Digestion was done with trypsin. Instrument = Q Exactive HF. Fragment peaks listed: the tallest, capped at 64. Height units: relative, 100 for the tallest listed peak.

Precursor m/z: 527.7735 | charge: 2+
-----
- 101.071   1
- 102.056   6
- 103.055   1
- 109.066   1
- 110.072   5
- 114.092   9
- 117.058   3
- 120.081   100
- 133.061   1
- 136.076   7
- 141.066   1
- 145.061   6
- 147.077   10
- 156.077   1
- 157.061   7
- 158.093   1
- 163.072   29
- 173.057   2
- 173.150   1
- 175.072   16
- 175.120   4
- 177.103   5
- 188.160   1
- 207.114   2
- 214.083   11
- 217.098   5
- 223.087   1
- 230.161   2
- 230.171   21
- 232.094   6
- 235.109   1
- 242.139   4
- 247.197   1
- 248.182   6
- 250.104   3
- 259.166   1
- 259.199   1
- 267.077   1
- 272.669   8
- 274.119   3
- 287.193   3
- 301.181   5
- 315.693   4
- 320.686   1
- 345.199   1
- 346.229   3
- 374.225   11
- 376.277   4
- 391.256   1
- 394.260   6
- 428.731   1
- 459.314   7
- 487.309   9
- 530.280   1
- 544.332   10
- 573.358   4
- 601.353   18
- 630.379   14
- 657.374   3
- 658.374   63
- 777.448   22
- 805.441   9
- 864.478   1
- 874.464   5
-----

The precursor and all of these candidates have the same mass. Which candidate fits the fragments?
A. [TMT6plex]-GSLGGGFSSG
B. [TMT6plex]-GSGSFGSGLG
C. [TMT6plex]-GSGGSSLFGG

A, i.e. [TMT6plex]-GSLGGGFSSG. For the b and y ions, the match counts are 9 for A, 2 for B and 3 for C.

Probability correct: 0.99
Fragment annotation:
imm F: 120.08
y2-H2O: 145.06
int. SS-CO: 147.08
int. SS-H2O: 157.06
y2: 163.07
int. SS: 175.07
int. FS-CO: 207.11
int. FS-H2O: 217.10
tag ion: 230.17
y3-H2O: 232.09
int. FS: 235.11
y3: 250.10
a1: 259.20
b1: 287.19
a2: 346.23
b2: 374.23
a3: 459.31
b3: 487.31
b4: 544.33
a5: 573.36
b5: 601.35
a6: 630.38
b6: 658.37
a7: 777.45
b7: 805.44
b8-H2O: 874.46